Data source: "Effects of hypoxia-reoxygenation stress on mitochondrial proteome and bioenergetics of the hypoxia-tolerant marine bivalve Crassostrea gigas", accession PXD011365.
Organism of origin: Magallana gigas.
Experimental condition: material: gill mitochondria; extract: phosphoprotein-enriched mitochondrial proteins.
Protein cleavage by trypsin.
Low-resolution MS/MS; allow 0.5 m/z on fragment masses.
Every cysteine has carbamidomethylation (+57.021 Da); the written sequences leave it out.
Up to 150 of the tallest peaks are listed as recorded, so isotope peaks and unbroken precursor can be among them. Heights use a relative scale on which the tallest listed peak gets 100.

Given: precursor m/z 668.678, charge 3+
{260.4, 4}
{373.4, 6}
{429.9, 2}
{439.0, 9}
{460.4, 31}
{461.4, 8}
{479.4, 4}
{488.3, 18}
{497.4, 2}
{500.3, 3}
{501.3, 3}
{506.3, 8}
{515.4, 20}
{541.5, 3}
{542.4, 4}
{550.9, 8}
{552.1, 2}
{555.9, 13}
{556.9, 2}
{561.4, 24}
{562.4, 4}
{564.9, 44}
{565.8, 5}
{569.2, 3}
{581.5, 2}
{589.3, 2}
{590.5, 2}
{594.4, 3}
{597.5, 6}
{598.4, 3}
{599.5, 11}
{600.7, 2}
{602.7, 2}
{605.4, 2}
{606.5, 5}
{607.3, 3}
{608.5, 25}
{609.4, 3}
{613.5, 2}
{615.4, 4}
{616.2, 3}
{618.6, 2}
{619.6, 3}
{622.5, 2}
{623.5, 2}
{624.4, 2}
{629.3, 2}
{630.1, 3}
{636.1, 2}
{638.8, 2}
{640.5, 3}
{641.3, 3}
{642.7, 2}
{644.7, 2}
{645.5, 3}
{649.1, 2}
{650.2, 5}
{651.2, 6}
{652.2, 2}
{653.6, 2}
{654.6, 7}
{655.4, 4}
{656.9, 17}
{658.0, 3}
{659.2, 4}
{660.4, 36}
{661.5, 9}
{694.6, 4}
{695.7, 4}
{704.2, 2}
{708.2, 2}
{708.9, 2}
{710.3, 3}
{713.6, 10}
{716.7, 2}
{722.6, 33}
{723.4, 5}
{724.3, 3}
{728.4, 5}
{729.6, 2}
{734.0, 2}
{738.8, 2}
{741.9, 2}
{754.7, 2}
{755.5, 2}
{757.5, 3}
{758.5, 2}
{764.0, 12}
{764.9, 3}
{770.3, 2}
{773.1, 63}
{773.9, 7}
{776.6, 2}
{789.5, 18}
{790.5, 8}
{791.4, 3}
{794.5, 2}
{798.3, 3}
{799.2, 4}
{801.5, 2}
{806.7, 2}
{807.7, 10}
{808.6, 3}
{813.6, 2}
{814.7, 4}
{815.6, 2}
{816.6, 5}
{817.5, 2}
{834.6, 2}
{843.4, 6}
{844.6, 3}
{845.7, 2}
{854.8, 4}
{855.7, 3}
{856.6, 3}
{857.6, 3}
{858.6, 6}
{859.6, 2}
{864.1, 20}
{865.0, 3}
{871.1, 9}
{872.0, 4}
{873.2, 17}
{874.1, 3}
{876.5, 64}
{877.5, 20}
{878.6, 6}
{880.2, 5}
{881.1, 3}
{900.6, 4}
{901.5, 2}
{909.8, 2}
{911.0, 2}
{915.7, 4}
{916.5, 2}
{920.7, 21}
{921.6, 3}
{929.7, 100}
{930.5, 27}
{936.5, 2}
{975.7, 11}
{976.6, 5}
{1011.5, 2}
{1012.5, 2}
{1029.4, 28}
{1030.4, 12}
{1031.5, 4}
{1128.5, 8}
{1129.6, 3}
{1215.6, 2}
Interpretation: DRLDDLDGEVSEVTSLLK (99%)
Elemental formula: C84H142N22O34
Share of listed intensity explained: 66%
Stretches of unproven order: D1-D4, D5-L6, G8-E9
Fragment annotation:
373.4: y3
439.0: y8^2+
460.4: y4
461.4: y4 iso1
488.3: y9^2+
500.3: b4
506.3: b9-H2O^2+
515.4: b9^2+
555.9: b10-H2O^2+
561.4: y5
562.4: y5 iso1
564.9: b10^2+
599.5: b11-H2O^2+
608.5: b11^2+
660.4: y6
661.5: y6 iso1
713.6: b13-H2O^2+
722.6: b13^2+
728.4: b6
729.6: b6 iso1
764.0: b14-H2O^2+
773.1: b14^2+
789.5: y7
790.5: y7 iso1
843.4: b7
844.6: b7 iso1
864.1: b16-H2O^2+
873.2: b16^2+
876.5: y8
877.5: y8 iso1
920.7: b17-H2O^2+
929.7: b17^2+
975.7: y9
976.6: y9 iso1
1029.4: b9
1030.4: b9 iso1
1128.5: b10
1129.6: b10 iso1
1215.6: b11